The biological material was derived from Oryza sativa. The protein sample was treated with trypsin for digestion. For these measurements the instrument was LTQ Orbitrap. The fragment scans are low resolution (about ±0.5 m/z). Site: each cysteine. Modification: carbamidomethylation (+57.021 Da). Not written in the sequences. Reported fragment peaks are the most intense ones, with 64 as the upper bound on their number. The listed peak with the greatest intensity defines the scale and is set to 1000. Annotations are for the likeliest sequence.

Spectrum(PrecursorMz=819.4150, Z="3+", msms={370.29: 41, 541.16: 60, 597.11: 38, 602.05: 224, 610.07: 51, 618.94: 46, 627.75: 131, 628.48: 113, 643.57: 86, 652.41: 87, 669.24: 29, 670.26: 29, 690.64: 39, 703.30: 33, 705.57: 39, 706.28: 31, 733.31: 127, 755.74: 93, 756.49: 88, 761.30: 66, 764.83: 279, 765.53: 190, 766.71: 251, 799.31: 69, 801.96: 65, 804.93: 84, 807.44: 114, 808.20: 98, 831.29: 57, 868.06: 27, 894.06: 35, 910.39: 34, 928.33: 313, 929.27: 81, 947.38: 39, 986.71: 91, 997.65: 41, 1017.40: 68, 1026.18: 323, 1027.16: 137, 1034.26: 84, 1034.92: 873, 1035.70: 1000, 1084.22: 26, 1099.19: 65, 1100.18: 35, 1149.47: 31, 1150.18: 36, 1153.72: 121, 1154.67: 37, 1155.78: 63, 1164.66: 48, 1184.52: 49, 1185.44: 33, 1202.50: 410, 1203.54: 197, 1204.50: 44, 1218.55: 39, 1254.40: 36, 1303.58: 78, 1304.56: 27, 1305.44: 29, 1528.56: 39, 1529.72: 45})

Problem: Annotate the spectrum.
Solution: y9 (947.38), y10 (1034.26), y12 (1202.50), y12++ (602.05), y13 (1303.58), y15 (1528.56), y15++ (764.83), y17++ (894.06), y19++ (986.71), y20++ (1034.92), y21++ (1099.19), y21+++ (733.31), y22++ (1149.47), y22+++ (766.71), b7 (670.26), b8 (799.31), b9 (928.33), b11 (1153.72), b12 (1254.40), b12++ (627.75), b19++ (997.65), b23++ (1155.78), y10-NH3 (1017.40), y12-H2O (1184.52), y20-H2O++ (1026.18), b4-H2O (370.29), b9-H2O (910.39), y13-H2O++ or y13-NH3++ (643.57), b15++ or y15-H2O++ (755.74), b9 isotope (929.27), b11 isotope (1154.67), y12-H2O isotope (1185.44), y12 isotope (1203.54), y13 isotope (1304.56), y15 isotope (1529.72)

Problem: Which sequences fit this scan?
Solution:
  SATKPGQEEPKTPASNQNQATGSK	0.99